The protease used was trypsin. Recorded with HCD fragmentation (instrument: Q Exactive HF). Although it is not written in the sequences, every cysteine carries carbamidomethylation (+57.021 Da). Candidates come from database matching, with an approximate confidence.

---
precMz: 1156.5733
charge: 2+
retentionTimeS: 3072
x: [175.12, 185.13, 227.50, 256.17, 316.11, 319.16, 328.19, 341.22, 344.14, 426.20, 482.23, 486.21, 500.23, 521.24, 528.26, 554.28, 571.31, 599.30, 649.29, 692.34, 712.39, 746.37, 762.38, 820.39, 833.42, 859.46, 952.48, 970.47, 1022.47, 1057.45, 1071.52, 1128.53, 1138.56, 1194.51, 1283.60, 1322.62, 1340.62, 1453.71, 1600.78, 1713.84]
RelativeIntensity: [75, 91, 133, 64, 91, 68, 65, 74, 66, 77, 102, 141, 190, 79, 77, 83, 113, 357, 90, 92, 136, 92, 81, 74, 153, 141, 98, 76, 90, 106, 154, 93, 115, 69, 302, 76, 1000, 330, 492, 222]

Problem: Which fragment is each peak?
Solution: 185.13 b(2), 256.17 b(3), 316.11 AED internal, 319.16 y(3), 328.19 DVI internal, 344.14 EDV internal, 482.23 b(5)-H2O, 500.23 b(5), 521.24 y(5), 571.31 a(6), 599.30 b(6), 649.29 y(6), 712.39 b(7), 762.38 y(7), 833.42 y(8), 859.46 b(8), 952.48 y(9)-H2O, 970.47 y(9), 1071.52 y(10), 1283.60 y(12), 1322.62 y(13)-H2O, 1340.62 y(13), 1453.71 y(14), 1600.78 y(15), 1713.84 y(16)

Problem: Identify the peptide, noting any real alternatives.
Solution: LAAEDVIFIGPDTHAIQAMGDK (confidence 90%)

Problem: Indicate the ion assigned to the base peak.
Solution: The ion y(13) gives the peak at m/z 1340.62; it corresponds to the last 13 residues (GPDTHAIQAMGDK), charge 1+.

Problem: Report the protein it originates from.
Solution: Propionyl-CoA carboxylase alpha chain, mitochondrial (PCCA, A0A3Q1LYL5), residues 156 to 177.

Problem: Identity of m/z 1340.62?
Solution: The signal at m/z 1340.62 is annotated y(13): the last 13 residues (GPDTHAIQAMGDK), charge 1+.